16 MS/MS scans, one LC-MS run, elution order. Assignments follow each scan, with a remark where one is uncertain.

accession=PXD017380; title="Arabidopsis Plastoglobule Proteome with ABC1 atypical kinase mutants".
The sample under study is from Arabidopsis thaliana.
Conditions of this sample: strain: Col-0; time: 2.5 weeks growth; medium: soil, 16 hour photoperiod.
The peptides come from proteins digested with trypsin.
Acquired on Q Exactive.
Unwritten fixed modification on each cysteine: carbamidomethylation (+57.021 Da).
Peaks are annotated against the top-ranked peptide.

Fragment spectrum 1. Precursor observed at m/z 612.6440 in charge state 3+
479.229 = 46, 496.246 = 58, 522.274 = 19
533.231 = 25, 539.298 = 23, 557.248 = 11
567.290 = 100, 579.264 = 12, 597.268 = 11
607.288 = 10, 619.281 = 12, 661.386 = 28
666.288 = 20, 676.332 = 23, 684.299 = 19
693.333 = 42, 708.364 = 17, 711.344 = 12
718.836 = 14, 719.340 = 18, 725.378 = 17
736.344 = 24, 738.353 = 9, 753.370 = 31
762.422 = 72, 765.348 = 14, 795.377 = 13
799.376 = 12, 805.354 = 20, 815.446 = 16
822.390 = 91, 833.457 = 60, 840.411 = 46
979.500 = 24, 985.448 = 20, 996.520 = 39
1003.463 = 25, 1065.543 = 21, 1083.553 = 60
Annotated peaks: 762.422 is y_7, 833.457 is y_8, 996.520 is y_9, 1083.553 is y_10, 496.246 is b_5, 567.290 is b_6, 753.370 is b_7, 840.411 is b_8, 1003.463 is b_9, 815.446 is y_8-H2O, 979.500 is y_9-NH3, 1065.543 is y_10-H2O, 719.340 is y_13-NH3^2+, 479.229 is b_5-NH3, 736.344 is b_7-NH3, 822.390 is b_8-H2O, 985.448 is b_9-H2O, 539.298 is a_6, 725.378 is a_7
Best hit: PVANNAWSYATNFVPGK (probable, 90%)
Modifications: none

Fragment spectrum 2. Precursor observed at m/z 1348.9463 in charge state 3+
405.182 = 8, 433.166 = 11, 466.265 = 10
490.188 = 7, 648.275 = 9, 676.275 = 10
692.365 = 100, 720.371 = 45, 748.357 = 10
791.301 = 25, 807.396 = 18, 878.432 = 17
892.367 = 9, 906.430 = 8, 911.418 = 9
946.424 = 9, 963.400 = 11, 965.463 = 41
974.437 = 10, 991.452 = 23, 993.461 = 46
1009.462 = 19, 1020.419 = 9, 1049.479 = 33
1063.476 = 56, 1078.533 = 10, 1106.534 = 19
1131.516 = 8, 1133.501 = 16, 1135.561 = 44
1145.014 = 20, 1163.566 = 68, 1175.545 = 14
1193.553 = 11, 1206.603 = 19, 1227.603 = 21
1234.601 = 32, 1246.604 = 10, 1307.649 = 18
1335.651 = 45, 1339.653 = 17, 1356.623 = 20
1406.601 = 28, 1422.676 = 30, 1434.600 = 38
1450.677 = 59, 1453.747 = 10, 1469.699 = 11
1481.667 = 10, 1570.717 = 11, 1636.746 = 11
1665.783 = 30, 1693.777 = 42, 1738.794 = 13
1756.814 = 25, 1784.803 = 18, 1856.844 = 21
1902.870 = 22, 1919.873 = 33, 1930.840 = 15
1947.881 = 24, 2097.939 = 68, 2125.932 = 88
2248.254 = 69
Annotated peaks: 466.265 is y_4, 692.365 is y_6, 807.396 is y_7, 878.432 is y_8, 993.461 is y_9, 1163.566 is y_11, 1234.601 is y_12, 1335.651 is y_13, 1450.677 is y_14, 1636.746 is y_15, 1693.777 is y_16, 1856.844 is y_17, 2125.932 is y_20, 1063.476 is y_20^2+, 1145.014 is y_21^2+, 1009.462 is b_9, 1106.534 is b_10, 1193.553 is b_11, 1356.623 is b_12, 1469.699 is b_13, 1756.814 is b_16, 1919.873 is b_17, 991.452 is b_9-H2O, 1175.545 is b_11-H2O, 1738.794 is b_16-H2O, 1902.870 is b_17-NH3, 1078.533 is a_10, 676.275 is internal PGDYGW
Best hit: YLGPFSENTPSYLTGEYPGDYGWDTAGLS(+27.99)ADPETFAK (favoured, 80%); alternatively YLGPFSENTPSYLTGEYPGDYGWDT(+27.99)AGLSADPETFAK (outside chance, 5%)
The fragments leave the site open.

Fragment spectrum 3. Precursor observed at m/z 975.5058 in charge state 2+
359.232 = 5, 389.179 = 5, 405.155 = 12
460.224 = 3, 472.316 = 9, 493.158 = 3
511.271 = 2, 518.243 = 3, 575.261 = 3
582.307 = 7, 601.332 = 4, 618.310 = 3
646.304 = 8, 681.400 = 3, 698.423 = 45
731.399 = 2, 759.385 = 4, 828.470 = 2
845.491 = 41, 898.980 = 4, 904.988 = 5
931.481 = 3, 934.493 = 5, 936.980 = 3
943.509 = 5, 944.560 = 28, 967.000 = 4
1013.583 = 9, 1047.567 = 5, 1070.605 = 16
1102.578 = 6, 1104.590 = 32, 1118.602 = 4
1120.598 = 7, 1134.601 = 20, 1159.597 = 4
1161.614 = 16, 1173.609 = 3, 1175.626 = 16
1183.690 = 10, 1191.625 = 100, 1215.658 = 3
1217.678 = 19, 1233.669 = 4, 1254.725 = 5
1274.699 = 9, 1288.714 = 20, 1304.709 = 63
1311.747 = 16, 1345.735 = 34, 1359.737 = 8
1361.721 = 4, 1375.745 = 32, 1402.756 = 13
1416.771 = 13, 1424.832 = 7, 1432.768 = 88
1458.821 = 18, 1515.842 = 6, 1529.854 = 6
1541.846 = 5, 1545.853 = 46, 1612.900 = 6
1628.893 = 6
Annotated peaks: 698.423 is y_6, 845.491 is y_7, 944.560 is y_8, 1104.590 is y_9, 1191.625 is y_10, 1304.709 is y_11, 1375.745 is y_12, 1432.768 is y_13, 1545.853 is y_14, 518.243 is b_4, 575.261 is b_5, 646.304 is b_6, 759.385 is b_7, 681.400 is y_6-NH3, 828.470 is y_7-NH3, 1173.609 is y_10-H2O, 1628.893 is y_15-CH4SO, 511.271 is b_5-CH4SO, 582.307 is b_6-CH4SO, 618.310 is a_6, 731.399 is a_7, 943.509 is p-CH4SO^2+, 967.000 is p-NH3^2+, 460.224 is internal LSCV
Best hit: WAM(+15.99)LGALSCVFPELLAR (uncertain, 55%); alternatively W(+15.99)AMLGALSCVFPELLAR (outside chance, 20%)
The fragments leave the site open.

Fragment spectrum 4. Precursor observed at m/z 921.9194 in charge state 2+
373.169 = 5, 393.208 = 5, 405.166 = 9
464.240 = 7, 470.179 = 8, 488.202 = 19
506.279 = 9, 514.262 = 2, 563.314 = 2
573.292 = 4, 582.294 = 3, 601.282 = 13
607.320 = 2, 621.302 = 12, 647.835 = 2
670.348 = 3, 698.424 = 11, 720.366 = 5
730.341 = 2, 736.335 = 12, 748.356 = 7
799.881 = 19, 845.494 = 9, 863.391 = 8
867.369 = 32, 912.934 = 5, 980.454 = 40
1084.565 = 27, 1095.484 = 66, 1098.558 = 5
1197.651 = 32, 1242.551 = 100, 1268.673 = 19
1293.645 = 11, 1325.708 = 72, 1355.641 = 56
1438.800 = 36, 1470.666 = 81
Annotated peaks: 506.279 is y_3, 621.302 is y_4, 736.335 is y_5, 867.369 is y_6, 980.454 is y_7, 1095.484 is y_8, 1242.551 is y_9, 1355.641 is y_10, 1470.666 is y_11, 799.881 is y_12^2+, 373.169 is b_3, 488.202 is b_4, 601.282 is b_5, 748.356 is b_6, 863.391 is b_7, 730.341 is b_6-H2O, 573.292 is a_5
Best hit: DEKDLFDIMDDW(+31.99)LR (probable, 85%)
Modifications: dioxidation on W12; Protein: Photosystem II D2 protein (psbD, P56761)

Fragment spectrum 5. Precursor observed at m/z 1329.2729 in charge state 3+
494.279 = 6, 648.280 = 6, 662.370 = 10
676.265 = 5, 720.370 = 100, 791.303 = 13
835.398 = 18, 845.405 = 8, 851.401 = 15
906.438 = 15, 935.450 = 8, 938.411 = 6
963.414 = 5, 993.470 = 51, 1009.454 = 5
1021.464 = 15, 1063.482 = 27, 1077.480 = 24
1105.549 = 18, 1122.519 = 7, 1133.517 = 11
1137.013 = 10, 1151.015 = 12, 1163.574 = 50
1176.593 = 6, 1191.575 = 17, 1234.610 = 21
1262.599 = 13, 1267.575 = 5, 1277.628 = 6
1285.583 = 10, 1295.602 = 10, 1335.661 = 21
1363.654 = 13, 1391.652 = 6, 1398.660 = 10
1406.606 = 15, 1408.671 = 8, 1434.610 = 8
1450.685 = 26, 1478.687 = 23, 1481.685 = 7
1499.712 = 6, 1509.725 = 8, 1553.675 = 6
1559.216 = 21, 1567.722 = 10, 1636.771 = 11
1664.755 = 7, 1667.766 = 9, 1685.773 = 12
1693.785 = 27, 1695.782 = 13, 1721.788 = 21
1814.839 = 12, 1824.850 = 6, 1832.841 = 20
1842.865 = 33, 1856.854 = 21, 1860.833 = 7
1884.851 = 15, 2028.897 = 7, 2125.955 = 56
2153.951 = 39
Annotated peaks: 494.279 is y_4, 720.370 is y_6, 835.398 is y_7, 906.438 is y_8, 993.470 is y_9, 1163.574 is y_11, 1234.610 is y_12, 1363.654 is y_13, 1478.687 is y_14, 1664.755 is y_15, 1721.788 is y_16, 1884.851 is y_17, 2153.951 is y_20, 1077.480 is y_20^2+, 1151.015 is y_21^2+, 851.401 is b_8, 1122.519 is b_11, 1285.583 is b_12, 1398.660 is b_13, 1499.712 is b_14, 1685.773 is b_16, 1832.841 is b_17, 1559.216 is y_29-H2O^2+, 1267.575 is b_12-H2O, 1481.685 is b_14-H2O, 1667.766 is b_16-H2O, 1814.839 is b_17-H2O
Best hit: YLGPFSGESPSYLTGEFPGDYGWDT(+27.99)AGLSADPETFAR (uncertain, 60%)

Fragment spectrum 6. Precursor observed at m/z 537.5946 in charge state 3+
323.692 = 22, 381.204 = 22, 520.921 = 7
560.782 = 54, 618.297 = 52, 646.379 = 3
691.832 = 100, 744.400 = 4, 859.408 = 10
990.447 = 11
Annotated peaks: 646.379 is y_4, 323.692 is y_4^2+, 381.204 is y_5^2+, 560.782 is y_8^2+, 618.297 is y_9^2+, 691.832 is y_10^2+, 859.408 is y_6-NH3, 990.447 is y_7-NH3
Best hit: DLFDIMDDW(+15.99)LRR (outside chance, 35%)

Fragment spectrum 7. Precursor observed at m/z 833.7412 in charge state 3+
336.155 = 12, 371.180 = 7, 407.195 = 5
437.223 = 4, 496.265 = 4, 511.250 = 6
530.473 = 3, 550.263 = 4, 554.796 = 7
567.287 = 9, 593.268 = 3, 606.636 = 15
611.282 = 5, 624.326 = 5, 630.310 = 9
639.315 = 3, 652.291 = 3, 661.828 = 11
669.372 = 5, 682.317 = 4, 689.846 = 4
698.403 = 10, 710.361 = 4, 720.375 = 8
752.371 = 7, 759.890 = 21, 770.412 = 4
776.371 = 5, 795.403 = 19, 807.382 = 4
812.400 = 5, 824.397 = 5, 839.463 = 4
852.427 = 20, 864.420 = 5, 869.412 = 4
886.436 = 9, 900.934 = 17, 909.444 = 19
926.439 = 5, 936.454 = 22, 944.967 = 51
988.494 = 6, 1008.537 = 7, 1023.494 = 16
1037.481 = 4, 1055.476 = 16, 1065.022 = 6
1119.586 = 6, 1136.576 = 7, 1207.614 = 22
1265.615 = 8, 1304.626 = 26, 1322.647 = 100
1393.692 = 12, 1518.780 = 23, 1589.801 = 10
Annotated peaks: 611.282 is y_5, 682.317 is y_6, 807.382 is y_15^2+, 511.250 is b_5, 624.326 is b_6, 886.436 is b_8, 1023.494 is b_9, 1136.576 is b_10, 1207.614 is b_11, 1322.647 is b_12, 661.828 is b_12^2+, 710.361 is b_13^2+, 1518.780 is b_14, 759.890 is b_14^2+, 1589.801 is b_15, 795.403 is b_15^2+, 852.427 is b_16^2+, 909.444 is b_17^2+, 944.967 is b_18^2+, 336.155 is y_3-H2O, 407.195 is y_4-H2O, 593.268 is y_5-H2O, 869.412 is b_8-NH3, 1304.626 is b_12-H2O, 900.934 is b_17-NH3^2+, 936.454 is b_18-NH3^2+, 1065.022 is b_20-NH3^2+, 567.287 is internal PVANNA
Best hit: GPIENLFDHIADPVANNAWAYAT (secure, 99%)
Modifications: none

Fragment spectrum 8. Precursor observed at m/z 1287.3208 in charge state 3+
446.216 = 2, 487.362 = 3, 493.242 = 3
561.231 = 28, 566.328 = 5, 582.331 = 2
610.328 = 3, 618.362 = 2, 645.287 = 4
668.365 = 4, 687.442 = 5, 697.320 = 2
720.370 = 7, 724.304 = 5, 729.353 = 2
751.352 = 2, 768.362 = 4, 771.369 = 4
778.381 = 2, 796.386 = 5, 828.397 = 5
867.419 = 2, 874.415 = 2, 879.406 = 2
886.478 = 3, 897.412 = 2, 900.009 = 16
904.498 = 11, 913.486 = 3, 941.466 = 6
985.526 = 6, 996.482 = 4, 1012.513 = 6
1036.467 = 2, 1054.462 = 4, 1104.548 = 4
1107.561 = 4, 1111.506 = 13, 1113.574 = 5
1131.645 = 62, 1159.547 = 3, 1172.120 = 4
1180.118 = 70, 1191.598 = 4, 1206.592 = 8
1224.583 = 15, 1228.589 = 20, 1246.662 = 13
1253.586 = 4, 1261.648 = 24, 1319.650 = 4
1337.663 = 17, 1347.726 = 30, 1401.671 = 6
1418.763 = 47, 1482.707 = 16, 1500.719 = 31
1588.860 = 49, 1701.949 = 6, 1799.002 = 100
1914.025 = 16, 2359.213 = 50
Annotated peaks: 487.362 is y_4, 687.442 is y_6, 1131.645 is y_10, 566.328 is y_10^2+, 1246.662 is y_11, 1347.726 is y_12, 1418.763 is y_13, 1588.860 is y_15, 1701.949 is y_16, 1799.002 is y_17, 900.009 is y_17^2+, 1914.025 is y_18, 2359.213 is y_23, 1180.118 is y_23^2+, 1261.648 is y_24^2+, 610.328 is b_7, 796.386 is b_9, 867.419 is b_10, 996.482 is b_11, 1111.506 is b_12, 1224.583 is b_13, 1337.663 is b_14, 1500.719 is b_15, 778.381 is b_9-H2O, 1319.650 is b_14-H2O, 1482.707 is b_15-H2O, 582.331 is a_7, 561.231 is internal PGGSFD, 645.287 is internal PEAFAE
Best hit: VAGDGPLGEAEDLLYPGGSFDPLGLATDPEAFAELKVK via the M+1 peak (probable, 90%)
Modifications: none

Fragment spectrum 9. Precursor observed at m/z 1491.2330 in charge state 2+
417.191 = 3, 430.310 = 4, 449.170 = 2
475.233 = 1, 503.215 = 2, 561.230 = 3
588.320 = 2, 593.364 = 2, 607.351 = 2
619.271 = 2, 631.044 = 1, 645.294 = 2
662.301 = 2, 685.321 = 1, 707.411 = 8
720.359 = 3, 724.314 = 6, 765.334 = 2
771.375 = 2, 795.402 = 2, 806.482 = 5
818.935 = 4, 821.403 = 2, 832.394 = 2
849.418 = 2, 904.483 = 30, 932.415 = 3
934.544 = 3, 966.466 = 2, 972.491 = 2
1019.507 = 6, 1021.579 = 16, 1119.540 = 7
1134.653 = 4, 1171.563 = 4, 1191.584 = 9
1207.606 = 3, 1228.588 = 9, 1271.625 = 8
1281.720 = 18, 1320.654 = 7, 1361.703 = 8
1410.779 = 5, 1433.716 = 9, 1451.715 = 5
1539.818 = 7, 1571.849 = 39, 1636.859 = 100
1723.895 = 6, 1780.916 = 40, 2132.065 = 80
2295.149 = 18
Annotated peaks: 607.351 is y_5, 904.483 is y_8, 1019.507 is y_9, 1191.584 is y_11, 1361.703 is y_13, 1571.849 is y_15, 2132.065 is y_21, 2295.149 is y_22, 561.230 is internal PGGSFD, 645.294 is internal PEAFAE
Best hit: ESEDLLYPGGSFDPLGLATDPEAFAELK (probable, 90%)
Modifications: none; Protein: Chlorophyll a-b binding protein, chloroplastic (AXX17_At2g30970, A0A178VW93)

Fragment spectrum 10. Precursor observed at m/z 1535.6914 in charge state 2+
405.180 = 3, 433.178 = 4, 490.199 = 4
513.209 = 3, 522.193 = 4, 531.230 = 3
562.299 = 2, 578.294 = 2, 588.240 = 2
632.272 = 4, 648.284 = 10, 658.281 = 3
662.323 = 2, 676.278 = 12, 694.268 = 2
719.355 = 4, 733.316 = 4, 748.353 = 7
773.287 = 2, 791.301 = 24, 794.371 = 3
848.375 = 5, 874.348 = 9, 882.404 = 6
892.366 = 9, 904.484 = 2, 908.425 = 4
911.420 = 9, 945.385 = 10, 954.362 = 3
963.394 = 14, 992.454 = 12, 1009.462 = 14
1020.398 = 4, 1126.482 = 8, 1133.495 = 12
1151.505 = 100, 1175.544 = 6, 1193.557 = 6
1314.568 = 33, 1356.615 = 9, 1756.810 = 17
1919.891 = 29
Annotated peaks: 662.323 is y_6, 882.404 is y_8, 1151.505 is y_11, 1314.568 is y_12, 578.294 is b_5, 794.371 is b_7, 908.425 is b_8, 1009.462 is b_9, 1193.557 is b_11, 1356.615 is b_12, 1756.810 is b_16, 1919.891 is b_17, 1133.495 is y_11-H2O, 992.454 is b_9-NH3, 1175.544 is b_11-H2O, 490.199 is internal PGDYG, 676.278 is internal PGDYGW
Best hit: YLGPFSENTPSYLTGEYPGDYGWDTAGL (probable, 90%)
Modifications: none

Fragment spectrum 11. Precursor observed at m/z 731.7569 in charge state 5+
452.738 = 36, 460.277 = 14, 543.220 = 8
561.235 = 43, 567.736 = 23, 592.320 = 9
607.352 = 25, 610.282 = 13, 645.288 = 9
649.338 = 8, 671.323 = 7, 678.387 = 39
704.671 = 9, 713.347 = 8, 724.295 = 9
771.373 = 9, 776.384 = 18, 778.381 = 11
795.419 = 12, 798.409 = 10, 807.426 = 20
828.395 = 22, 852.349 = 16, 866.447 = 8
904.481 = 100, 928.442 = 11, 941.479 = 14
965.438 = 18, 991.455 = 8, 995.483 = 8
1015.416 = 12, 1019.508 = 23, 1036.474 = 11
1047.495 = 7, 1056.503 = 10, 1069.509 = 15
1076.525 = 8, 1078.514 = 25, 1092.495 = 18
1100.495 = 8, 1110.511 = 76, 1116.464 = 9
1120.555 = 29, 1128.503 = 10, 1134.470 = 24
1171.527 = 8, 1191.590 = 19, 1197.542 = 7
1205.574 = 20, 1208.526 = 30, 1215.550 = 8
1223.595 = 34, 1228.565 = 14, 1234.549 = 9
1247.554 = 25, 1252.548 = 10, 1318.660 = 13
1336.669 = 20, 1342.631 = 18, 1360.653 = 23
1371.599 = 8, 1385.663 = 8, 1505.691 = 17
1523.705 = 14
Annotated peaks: -
Best hit: none found

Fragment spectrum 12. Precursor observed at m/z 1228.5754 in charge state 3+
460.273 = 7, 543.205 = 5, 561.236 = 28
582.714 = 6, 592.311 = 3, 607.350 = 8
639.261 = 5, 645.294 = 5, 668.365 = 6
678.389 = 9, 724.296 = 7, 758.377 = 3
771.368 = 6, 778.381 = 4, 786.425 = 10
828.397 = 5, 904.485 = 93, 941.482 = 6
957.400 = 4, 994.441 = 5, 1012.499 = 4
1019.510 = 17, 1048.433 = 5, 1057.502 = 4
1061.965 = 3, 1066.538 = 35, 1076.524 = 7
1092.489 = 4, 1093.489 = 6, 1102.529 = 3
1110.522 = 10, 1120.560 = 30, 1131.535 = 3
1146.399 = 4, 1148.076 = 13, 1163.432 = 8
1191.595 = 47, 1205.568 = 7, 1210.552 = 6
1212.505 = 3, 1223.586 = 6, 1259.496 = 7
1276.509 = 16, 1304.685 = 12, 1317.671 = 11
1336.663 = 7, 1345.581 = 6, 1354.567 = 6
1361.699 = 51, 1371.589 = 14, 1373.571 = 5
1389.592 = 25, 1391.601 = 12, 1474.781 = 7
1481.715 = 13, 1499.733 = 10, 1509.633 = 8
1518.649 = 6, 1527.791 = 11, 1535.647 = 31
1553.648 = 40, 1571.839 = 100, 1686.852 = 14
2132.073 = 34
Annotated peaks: 460.273 is y_4, 607.350 is y_5, 678.389 is y_6, 904.485 is y_8, 1019.510 is y_9, 1120.560 is y_10, 1191.595 is y_11, 1304.685 is y_12, 1361.699 is y_13, 1474.781 is y_14, 1571.839 is y_15, 786.425 is y_15^2+, 1686.852 is y_16, 2132.073 is y_21, 1066.538 is y_21^2+, 1148.076 is y_22^2+, 1163.432 is b_12, 1276.509 is b_13, 1389.592 is b_14, 592.311 is b_7-NH3, 778.381 is b_9-NH3, 1146.399 is b_12-NH3, 1259.496 is b_13-NH3, 1371.589 is b_14-H2O, 1535.647 is b_15-NH3, 561.236 is internal PGGSFD, 645.294 is internal PEAFAE
Best hit: VAGNGPLGEAEDLLYPGGSFDPLGLATDPEAFAELK, carrying an iron(III) ion in place of three protons (+52.911 Da) at an undetermined site (uncertain, 40%)

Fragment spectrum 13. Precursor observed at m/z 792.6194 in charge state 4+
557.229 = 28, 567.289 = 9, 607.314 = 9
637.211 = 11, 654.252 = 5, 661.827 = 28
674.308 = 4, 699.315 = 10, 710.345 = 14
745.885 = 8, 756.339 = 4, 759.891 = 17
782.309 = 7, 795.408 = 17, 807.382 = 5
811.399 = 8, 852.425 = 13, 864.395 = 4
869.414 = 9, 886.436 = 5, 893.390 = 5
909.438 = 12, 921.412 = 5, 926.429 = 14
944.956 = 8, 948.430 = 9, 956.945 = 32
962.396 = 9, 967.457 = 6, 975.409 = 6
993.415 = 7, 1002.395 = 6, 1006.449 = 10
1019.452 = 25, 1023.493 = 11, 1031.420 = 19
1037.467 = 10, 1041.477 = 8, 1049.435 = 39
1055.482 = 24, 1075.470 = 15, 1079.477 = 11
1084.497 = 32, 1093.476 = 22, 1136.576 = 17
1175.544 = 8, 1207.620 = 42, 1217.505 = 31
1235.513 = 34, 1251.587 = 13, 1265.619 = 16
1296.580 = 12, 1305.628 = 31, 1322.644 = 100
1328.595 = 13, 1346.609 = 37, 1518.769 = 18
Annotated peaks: -
Best hit: unidentified

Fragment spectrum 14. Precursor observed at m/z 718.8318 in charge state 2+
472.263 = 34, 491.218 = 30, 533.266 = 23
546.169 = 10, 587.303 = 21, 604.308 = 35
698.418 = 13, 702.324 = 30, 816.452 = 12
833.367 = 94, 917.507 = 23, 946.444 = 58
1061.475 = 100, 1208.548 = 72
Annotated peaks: 702.324 is y_5, 833.367 is y_6, 946.444 is y_7, 1061.475 is y_8, 1208.548 is y_9, 491.218 is b_4, 604.308 is b_5, 587.303 is y_4-H2O, 546.169 is internal MD(-18.01)DW(+15.99)
Best hit: DLFDIMD(-18.01)DW(+15.99)LR (outside chance, 35%)

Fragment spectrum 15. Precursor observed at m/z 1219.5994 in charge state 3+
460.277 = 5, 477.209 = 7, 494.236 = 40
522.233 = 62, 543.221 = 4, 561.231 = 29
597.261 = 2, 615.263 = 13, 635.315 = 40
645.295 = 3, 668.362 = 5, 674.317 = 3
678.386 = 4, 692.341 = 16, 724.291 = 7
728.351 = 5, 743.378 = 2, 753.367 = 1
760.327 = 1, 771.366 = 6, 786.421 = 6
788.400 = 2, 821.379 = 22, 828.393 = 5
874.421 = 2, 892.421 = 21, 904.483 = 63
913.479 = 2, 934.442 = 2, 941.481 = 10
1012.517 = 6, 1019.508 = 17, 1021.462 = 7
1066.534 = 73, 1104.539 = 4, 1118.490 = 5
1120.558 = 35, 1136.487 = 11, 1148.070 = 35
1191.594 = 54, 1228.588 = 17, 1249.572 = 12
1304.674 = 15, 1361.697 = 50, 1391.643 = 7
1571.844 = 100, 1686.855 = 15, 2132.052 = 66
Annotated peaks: 460.277 is y_4, 678.386 is y_6, 904.483 is y_8, 1019.508 is y_9, 1120.558 is y_10, 1191.594 is y_11, 1304.674 is y_12, 1361.697 is y_13, 1571.844 is y_15, 786.421 is y_15^2+, 1686.855 is y_16, 2132.052 is y_21, 1066.534 is y_21^2+, 1148.070 is y_22^2+, 561.231 is internal PGGSFD
Best hit: VPGNGPLGEAEDLLYPGGSFDPLGLATDPEAFAELK (probable, 90%)
Modifications: none; Protein: Chlorophyll a-b binding protein, chloroplastic (At2g34430/T31E10.23, Q9C5R6)

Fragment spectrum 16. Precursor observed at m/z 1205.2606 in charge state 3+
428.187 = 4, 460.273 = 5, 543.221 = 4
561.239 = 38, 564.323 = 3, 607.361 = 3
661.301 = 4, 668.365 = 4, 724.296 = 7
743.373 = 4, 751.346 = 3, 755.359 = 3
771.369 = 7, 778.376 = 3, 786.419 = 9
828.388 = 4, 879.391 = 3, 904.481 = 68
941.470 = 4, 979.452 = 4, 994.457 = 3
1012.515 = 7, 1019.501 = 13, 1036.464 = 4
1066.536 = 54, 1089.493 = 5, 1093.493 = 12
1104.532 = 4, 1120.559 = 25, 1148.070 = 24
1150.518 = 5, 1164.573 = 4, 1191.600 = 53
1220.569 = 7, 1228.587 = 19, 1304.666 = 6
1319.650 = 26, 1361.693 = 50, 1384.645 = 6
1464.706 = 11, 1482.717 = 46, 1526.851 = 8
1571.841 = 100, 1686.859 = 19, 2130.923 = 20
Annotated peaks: 460.273 is y_4, 904.481 is y_8, 1019.501 is y_9, 1120.559 is y_10, 1191.600 is y_11, 1304.666 is y_12, 1361.693 is y_13, 1571.841 is y_15, 786.419 is y_15^2+, 1686.859 is y_16, 1066.536 is y_21^2+, 1148.070 is y_22^2+, 778.376 is b_9, 1093.493 is b_12, 1319.650 is b_14, 1482.717 is b_15, 1464.706 is b_15-H2O
Best hit: VAGD(-18.01)GPLGEAEDLLYPGGSFDPLGLATDPEAFAELK (outside chance, 20%); alternatively VAGDGPLGEAED(-18.01)LLYPGGSFDPLGLATDPEAFAELK (outside chance, 10%)
The fragments leave the site open.